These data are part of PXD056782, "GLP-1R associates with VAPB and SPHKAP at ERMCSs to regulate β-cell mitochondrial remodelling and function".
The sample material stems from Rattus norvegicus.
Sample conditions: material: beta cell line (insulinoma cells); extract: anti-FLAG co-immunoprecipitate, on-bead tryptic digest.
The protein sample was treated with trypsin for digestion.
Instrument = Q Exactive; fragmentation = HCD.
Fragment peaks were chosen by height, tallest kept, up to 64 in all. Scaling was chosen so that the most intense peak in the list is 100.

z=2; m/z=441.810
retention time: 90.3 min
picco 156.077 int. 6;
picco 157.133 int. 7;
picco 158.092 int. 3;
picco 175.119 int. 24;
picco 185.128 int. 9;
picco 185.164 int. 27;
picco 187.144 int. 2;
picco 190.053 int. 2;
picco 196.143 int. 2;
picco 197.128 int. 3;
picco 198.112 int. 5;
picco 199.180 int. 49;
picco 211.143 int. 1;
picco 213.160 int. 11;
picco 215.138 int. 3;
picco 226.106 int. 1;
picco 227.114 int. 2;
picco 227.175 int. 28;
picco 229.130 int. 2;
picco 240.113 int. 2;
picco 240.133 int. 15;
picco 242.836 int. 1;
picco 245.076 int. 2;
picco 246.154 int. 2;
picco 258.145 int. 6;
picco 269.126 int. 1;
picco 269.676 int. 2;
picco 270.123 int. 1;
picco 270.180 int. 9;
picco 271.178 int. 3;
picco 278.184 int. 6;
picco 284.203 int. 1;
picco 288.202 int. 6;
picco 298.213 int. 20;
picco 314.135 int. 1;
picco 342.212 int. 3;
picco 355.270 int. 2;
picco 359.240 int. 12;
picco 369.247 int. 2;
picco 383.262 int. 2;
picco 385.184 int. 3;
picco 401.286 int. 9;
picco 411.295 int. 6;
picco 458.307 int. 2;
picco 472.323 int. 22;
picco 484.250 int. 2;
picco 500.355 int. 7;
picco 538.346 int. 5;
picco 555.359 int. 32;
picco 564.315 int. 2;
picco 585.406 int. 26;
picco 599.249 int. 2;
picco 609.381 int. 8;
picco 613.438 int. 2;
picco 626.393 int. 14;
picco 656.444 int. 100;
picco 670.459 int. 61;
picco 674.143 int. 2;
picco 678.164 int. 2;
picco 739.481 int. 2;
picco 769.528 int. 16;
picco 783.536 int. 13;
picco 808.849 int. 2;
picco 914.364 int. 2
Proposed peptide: LLALLLAR (very likely, 90%) or ILAILIAR (long shot, 10%)
These differ only by I and L, which have the same mass.
Modifications: none
Calculated monoisotopic mass: 881.6062 Da
Intensity explained: 52%
Backbone bonds with an ion: 7 of 7
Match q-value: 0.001
Identified fragments (top candidate): 157.133 is internal LA-CO, 158.092 is y1-NH3, 175.119 is y1, 185.128 is internal LA, 199.180 is a2, 227.175 is b2, 229.130 is y2-NH3, 246.154 is y2, 298.213 is b3, 342.212 is y3-NH3, 359.240 is y3, 411.295 is b4, 472.323 is y4, 585.406 is y5, 656.444 is y6, 769.528 is y7